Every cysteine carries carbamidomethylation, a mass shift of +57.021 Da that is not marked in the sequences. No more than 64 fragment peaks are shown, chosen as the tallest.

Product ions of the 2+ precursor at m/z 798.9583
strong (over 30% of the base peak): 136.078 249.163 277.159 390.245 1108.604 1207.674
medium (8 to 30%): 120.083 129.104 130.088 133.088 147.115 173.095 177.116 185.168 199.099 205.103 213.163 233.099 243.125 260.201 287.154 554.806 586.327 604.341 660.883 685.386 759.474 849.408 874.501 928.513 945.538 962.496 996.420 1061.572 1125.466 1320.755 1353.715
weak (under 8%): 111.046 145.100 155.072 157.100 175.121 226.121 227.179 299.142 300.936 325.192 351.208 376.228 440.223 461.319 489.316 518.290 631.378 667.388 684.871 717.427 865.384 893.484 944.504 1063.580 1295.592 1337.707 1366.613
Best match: YLLVYADKIEEIK
Match confidence: very high
Chemical formula: C76H121N15O22
Monoisotopic mass: 1595.8811 Da
Error: +13.1 ppm
Explained intensity: 68%
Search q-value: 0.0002
Measured neutral mass: 1595.902 Da
Order not fixed by the main ion series: none
Assignments: 129.104 = y1-H2O; 130.088 = y1-NH3; 136.078 = imm(Y); 147.115 = y1; 185.168 = LV-CO internal; 213.163 = LV internal; 227.179 = LL internal; 249.163 = a2; 260.201 = y2; 277.159 = b2; 376.228 = LVY internal; 390.245 = b3; 461.319 = a4; 489.316 = b4; 518.290 = y4; 554.806 = y9++; 604.341 = y10++; 631.378 = y5; 660.883 = y11++; 717.427 = y12++; 759.474 = y6; 874.501 = y7; 928.513 = y8-NH3; 945.538 = y8; 1108.604 = y9; 1207.674 = y10; 1320.755 = y11; 1337.707 = b11
Apparently also in the isolation window: TMAGLEMTEEMAER, charge 2, m/z 799.86; its peaks: 175.121 = y1; 233.099 = b2; 865.384 = y7; 996.420 = y8; 1125.466 = y9; 1366.613 = y12

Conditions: Proteins were proteolysed with trypsin. Instrument: Q Exactive HF-X, HCD.